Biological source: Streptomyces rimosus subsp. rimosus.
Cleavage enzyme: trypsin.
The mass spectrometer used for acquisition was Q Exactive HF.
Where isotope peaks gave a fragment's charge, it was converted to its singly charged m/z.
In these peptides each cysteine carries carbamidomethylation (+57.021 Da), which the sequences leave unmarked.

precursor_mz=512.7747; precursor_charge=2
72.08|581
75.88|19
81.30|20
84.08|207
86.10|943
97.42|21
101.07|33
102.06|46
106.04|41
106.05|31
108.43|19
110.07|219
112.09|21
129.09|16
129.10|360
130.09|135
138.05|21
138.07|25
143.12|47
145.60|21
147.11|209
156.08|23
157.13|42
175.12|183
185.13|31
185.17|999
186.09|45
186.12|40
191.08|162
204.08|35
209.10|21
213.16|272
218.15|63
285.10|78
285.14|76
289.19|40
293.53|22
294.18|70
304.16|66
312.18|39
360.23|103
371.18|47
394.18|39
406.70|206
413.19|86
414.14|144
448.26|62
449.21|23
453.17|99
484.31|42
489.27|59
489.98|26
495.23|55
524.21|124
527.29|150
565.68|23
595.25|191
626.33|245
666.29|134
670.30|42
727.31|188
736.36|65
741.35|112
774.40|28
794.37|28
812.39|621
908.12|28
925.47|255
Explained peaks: y1 = 147.11; y2 = 218.15; y3 = 289.19; y4 = 360.23; y5 = 489.27; y6 = 626.33; y7 = 741.35; y7(2+) = 371.18; y8 = 812.39; y8(2+) = 406.70; y9 = 925.47; b2 = 213.16; b7 = 736.36; y1-18 = 129.10; y1-17 = 130.09; y8-18 = 794.37; a2 = 185.17; int IA-28 = 157.13; int IA = 185.13; int ADHE = 453.17; immonium V = 72.08; immonium K-17 = 84.08; immonium L/I = 86.10; immonium E = 102.06; immonium H = 110.07
Interpretation: VIADHEAAAK, probability 99%
Monoisotopic mass: 1023.5349 Da; Share of listed intensity explained: 70%; Backbone bonds with an ion: 9 of 9; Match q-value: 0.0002; From protein: Siderophore-binding lipoprotein YfiY (yfiY3, A0ABY3Z1K9); Precursor neutral mass: 1023.535 Da; Stretches of unproven order: none